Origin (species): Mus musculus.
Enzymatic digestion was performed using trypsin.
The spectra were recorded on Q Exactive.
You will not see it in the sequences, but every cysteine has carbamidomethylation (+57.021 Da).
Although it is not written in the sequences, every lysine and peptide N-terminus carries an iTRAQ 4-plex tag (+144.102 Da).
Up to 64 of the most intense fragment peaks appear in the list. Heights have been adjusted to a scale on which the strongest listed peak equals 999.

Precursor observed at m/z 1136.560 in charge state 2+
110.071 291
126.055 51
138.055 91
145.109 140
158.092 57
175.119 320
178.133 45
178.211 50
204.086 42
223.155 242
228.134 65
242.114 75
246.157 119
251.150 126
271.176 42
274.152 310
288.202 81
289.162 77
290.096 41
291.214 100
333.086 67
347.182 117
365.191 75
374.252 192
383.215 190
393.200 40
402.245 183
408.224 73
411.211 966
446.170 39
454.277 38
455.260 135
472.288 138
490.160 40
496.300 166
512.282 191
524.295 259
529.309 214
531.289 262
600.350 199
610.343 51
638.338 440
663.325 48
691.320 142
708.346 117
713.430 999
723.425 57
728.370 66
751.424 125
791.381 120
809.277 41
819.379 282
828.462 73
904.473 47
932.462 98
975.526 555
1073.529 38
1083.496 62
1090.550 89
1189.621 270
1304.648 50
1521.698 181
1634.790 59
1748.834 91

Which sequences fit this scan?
{"EHINLGCDVDFDIAGPSIR": "very high"}

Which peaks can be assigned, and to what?
175.119 -> y1; 288.202 -> y2; 472.288 -> y4; 529.309 -> y5; 600.350 -> y6; 713.430 -> y7; 828.462 -> y8; 975.526 -> y9; 1090.550 -> y10; 1189.621 -> y11; 1304.648 -> y12; 1521.698 -> y14; 1634.790 -> y15; 1748.834 -> y16; 274.152 -> b1; 411.211 -> b2; 524.295 -> b3; 638.338 -> b4; 751.424 -> b5; 1083.496 -> b8; 158.092 -> y1-NH3; 271.176 -> y2-NH3; 454.277 -> y4-H2O; 455.260 -> y4-NH3; 512.282 -> y5-NH3; 1073.529 -> y10-NH3; 393.200 -> b2-H2O; 246.157 -> a1; 383.215 -> a2; 496.300 -> a3; 610.343 -> a4; 723.425 -> a5; 223.155 -> int(HI-CO); 228.134 -> int(IN); 242.114 -> int(GPS); 251.150 -> int(HI); 333.086 -> int(GCD); 365.191 -> int(HIN); 446.170 -> int(LGCD); 490.160 -> int(CDVD); 110.071 -> imm. H; 145.109 -> intact tag

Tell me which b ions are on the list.
b1, b2, b3, b4, b5 and b8.